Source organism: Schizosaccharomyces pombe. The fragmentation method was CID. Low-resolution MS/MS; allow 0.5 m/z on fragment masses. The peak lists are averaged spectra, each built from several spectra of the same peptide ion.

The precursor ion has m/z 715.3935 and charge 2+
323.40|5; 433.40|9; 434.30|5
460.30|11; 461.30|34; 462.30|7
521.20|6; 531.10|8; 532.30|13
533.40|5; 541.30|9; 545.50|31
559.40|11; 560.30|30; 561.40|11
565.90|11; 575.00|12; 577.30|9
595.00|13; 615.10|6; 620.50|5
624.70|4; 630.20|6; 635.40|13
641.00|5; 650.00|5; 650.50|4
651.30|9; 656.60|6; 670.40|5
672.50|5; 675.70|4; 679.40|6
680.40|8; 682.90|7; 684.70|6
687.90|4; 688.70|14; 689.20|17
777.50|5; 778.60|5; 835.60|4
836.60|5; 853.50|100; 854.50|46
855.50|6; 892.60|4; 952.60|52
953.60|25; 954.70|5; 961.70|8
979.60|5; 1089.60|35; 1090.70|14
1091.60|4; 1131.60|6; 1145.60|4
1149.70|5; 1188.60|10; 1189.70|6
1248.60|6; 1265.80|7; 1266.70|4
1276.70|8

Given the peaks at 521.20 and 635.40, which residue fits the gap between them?
The peaks are 114.20 apart, matching asparagine (N) with residue mass 114.04.

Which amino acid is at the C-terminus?
K, lysine.

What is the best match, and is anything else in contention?
QLVHVFANSSTVK (confidence 99%)

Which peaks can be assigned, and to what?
{"y4": 434.30, "b4-H2O": 460.30, "b4-NH3": 461.30, "b4-NH3 M+1": 462.30, "y5": 521.20, "y10++": 545.50, "b5-H2O": 559.40, "b5-NH3": 560.30, "b5-NH3 M+1": 561.40, "b5": 577.30, "y11++": 595.00, "y6": 635.40, "y12++": 651.30, "b7-H2O": 777.50, "y8": 853.50, "y8 M+1": 854.50, "b8-NH3": 892.60, "y9": 952.60, "y9 M+1": 953.60, "b9-NH3": 979.60, "y10": 1089.60, "y10 M+1": 1090.70, "y11": 1188.60, "y11 M+1": 1189.70, "b12-H2O": 1265.80}

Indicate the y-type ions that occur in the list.
y4, y5, y6, y8, y9, y10, y11 and y12.

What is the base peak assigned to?
The identity of the m/z 853.50 peak is y8: the last 8 residues (FANSSTVK), charge 1+.